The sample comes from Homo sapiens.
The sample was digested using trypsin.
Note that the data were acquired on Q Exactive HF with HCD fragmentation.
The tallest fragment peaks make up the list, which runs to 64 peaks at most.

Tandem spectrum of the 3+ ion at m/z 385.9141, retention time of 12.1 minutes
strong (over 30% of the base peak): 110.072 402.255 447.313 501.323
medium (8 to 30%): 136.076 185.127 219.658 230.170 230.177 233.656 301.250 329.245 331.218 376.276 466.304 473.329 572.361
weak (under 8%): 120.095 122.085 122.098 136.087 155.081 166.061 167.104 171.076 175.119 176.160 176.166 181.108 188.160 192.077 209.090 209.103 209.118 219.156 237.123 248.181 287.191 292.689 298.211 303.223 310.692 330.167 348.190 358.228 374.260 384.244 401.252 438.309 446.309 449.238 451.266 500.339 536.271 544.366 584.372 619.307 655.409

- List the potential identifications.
  - [TMT6plex]-TAVAHAK[TMT6plex] (very high, 99%)

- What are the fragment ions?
  376.276 -> y1, 447.313 -> y2, 584.372 -> y3, 292.689 -> y3(2+), 655.409 -> y4, 331.218 -> b1, 402.255 -> b2, 501.323 -> b3, 572.361 -> b4, 384.244 -> b2-H2O, 303.223 -> a1, 374.260 -> a2, 473.329 -> a3, 544.366 -> a4, 181.108 -> AH-CO internal, 209.103 -> AH internal, 110.072 -> immonium H, 230.170 -> cleaved tag

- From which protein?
  Large ribosomal subunit protein uL22m (MRPL22, Q9NWU5), residues 185 to 191.